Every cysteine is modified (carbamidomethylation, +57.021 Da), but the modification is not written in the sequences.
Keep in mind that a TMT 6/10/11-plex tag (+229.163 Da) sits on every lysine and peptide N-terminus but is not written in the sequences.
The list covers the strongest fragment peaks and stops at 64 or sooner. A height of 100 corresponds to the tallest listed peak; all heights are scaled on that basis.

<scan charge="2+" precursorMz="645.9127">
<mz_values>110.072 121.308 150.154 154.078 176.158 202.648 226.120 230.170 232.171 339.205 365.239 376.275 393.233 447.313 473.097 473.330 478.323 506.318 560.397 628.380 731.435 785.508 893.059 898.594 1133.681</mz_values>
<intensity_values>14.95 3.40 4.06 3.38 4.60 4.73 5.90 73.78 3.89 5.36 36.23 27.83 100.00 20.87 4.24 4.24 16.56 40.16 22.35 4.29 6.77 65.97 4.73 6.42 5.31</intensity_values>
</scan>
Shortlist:
1. YLPQLAK - 0.98
Modified residues: only the fixed ones | Molecular formula: C56[13C]8H105N11[15N]2O14 | Monoisotopic mass: 1289.8113 Da | Precursor mass error: -0.4 ppm | Share of listed intensity explained: 87% | Bonds covered: 5 of 6 | Neutral mass: 1289.811 Da | Residues the ladder does not order: P3-Q4
Peak identities: y1 = 376.275; y2 = 447.313; y3 = 560.397; y5 = 785.508; y6 = 898.594; b1 = 393.233; b2 = 506.318; b4 = 731.435; a1 = 365.239; a2 = 478.323; PQ internal = 226.120; LPQ internal = 339.205; cleaved tag = 230.170

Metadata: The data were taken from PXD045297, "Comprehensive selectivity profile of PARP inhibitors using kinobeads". Taxon: Homo sapiens. Sample conditions: material: lysate mix of HEK293, K-562, HepG2 cells and placenta; method: kinobeads pull-down, TMT labelled. Digested with trypsin.